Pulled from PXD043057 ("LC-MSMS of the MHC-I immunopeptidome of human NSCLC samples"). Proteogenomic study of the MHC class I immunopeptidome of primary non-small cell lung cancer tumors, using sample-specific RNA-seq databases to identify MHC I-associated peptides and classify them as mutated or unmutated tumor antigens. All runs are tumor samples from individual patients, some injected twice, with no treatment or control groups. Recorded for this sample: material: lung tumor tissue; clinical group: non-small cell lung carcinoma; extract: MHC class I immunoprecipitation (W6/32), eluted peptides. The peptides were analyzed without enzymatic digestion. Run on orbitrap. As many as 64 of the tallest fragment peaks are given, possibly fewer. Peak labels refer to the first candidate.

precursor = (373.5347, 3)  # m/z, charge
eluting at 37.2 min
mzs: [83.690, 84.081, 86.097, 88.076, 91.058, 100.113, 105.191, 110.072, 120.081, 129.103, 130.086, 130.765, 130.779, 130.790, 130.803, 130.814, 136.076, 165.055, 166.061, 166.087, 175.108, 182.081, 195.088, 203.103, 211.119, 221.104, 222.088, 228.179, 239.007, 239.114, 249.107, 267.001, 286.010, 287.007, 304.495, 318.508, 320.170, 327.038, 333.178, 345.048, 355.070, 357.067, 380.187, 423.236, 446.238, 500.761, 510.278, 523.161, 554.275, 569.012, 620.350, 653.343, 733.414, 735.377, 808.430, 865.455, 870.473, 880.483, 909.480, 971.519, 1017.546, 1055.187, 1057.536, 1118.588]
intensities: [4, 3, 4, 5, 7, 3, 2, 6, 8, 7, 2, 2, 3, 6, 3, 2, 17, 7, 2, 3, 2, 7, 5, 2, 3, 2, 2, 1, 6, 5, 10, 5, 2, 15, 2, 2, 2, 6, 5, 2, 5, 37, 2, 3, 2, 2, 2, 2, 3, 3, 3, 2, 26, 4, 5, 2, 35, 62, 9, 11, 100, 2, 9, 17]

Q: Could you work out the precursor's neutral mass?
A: First m/z − 1.00728, then × 3: 1117.582 Da.

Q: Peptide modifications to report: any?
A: Nope.

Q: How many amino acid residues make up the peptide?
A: It has 9 residues.

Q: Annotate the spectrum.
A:
110.072 imm(H)
120.081 imm(F)
166.087 y1
211.119 a2
221.104 b2-H2O
239.114 b2
423.236 y3
500.761 y8-NH3 2+
554.275 y4
653.343 y5
880.483 y7
1017.546 y8
1118.588 prec

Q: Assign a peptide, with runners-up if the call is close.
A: {"THARVMTRF": 0.99}

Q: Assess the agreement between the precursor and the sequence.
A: Against the calculated m/z of 373.5344, the error is +0.7 ppm.

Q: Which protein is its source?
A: Protein transport protein Sec16A (SEC16A, O15027), residues 1657 to 1665.

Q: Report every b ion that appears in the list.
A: b2.